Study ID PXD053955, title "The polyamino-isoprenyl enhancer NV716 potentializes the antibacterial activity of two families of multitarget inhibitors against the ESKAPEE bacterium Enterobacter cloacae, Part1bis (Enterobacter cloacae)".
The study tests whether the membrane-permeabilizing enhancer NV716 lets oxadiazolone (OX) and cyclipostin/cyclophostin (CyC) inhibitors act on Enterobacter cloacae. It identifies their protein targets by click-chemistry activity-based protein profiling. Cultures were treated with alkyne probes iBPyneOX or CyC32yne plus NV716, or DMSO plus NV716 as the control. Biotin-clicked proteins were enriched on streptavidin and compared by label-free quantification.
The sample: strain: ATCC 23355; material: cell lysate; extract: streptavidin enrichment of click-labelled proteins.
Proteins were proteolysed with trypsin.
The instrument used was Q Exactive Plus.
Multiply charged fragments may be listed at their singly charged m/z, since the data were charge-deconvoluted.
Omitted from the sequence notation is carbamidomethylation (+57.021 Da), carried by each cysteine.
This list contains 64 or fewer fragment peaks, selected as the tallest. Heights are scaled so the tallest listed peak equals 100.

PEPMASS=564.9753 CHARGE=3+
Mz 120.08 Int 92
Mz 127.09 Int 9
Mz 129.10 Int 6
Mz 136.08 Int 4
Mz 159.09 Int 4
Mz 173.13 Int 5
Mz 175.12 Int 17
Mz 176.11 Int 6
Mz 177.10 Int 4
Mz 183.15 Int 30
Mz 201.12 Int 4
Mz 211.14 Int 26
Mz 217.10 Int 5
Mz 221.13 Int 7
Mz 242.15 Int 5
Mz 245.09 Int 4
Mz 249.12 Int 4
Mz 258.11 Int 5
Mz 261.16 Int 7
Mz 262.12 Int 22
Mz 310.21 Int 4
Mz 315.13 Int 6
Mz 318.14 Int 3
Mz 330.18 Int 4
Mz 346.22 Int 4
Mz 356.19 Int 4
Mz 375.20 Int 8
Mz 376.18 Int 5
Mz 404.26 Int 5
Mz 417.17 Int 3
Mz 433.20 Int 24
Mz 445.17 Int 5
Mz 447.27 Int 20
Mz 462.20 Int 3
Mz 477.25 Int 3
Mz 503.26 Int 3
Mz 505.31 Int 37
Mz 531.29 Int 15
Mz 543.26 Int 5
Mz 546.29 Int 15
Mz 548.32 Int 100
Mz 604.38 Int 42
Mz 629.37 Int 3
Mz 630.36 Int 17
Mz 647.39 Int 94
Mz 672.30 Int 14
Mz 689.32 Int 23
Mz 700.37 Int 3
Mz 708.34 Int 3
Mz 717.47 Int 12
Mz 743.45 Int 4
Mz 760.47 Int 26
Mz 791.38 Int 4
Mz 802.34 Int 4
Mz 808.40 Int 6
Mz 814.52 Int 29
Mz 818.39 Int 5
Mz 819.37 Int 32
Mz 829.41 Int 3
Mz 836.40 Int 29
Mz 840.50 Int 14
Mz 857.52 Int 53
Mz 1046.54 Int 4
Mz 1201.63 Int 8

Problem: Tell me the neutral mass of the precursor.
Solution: 1691.904 Da, from (m/z − 1.00728) × 3.

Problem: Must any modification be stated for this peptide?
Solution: Yes. Modification entry: carbamylation on K13.

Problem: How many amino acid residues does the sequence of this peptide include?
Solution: It contains 14 residues.

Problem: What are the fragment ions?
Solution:
- 175.12: y1+
- 346.22: y2+
- 447.27: y3+
- 548.32: y4+
- 647.39: y5+
- 760.47: y6+
- 857.52: y7+
- 262.12: b2+
- 375.20: b3+
- 503.26: b4+
- 689.32: b6+
- 836.40: b7+
- 1046.54: b9+
- 531.29: y4-NH3+
- 629.37: y5-H2O+
- 630.36: y5-NH3+
- 743.45: y6-NH3+
- 840.50: y7-NH3+
- 245.09: b2-NH3+
- 672.30: b6-NH3+
- 818.39: b7-H2O+
- 819.37: b7-NH3+
- 808.40: a7+
- 173.13: internal-VT-CO
- 183.15: internal-PL-CO
- 201.12: internal-VT
- 211.14: internal-PL
- 242.15: internal-LQ
- 258.11: internal-QE
- 310.21: internal-PLV
- 315.13: internal-QEG
- 356.19: internal-NLQ
- 462.20: internal-QEGF
- 120.08: imm(F)

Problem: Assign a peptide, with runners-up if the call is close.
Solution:
1. FNLQEGFPLVTTK(carb)R | good